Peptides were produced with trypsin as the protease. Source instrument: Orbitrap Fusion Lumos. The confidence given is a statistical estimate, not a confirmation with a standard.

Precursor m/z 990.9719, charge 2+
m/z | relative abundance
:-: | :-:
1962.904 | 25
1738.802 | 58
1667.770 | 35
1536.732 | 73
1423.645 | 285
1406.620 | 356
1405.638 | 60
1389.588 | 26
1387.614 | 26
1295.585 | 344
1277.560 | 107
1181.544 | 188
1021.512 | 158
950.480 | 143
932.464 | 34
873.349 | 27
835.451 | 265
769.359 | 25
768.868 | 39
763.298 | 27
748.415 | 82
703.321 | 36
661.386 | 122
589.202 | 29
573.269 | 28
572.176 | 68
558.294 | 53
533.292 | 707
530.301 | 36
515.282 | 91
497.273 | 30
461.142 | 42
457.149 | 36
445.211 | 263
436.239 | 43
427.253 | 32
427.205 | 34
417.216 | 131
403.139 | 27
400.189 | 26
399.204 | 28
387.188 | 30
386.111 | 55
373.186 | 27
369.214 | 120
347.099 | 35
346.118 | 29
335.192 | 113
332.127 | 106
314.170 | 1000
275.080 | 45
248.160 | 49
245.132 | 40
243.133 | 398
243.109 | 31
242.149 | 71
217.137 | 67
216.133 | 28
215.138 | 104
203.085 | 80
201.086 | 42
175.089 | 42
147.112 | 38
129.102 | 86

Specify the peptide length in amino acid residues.
Residue count: 18.

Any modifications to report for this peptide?
Yes, it bears carbamidomethylation on C8.

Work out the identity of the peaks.
129.102 is y1-18 | 147.112 is y1 | 175.089 is internal AM-28 | 201.086 is internal EA | 203.085 is internal AM | 215.138 is a2 | 216.133 is internal SK | 217.137 is internal MI-28 | 242.149 is internal IQ | 243.109 is internal QN | 243.133 is b2 | 245.132 is internal MI | 248.160 is y2 | 275.080 is internal NC(+57.02) | 314.170 is b3 | 332.127 is internal EAM | 335.192 is y3 | 346.118 is internal NC(+57.02)A | 347.099 is internal C(+57.02)AD | 373.186 is internal MIQ | 387.188 is internal PTST | 403.139 is internal QNC(+57.02) | 417.216 is a4 | 436.239 is y4 | 445.211 is b4 | 461.142 is internal NC(+57.02)AD | 515.282 is y5-18 | 530.301 is a5 | 533.292 is y5 | 558.294 is b5 | 661.386 is y6 | 703.321 is y13-18^2 | 748.415 is y7 | 768.868 is y14^2 | 835.451 is y8 | 932.464 is y9-18 | 950.480 is y9 | 1021.512 is y10 | 1181.544 is y11 | 1295.585 is y12 | 1405.638 is y13-18 | 1406.620 is y13-17 | 1423.645 is y13 | 1536.732 is y14 | 1667.770 is y15 | 1738.802 is y16

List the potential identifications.
LEAMIQNC(+57.02)ADSSKPTSTK
Confidence in the match: 0.99

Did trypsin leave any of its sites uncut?
No site was missed.

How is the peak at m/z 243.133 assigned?
m/z 243.133 = b2; the first 2 residues (LE), charge 1+.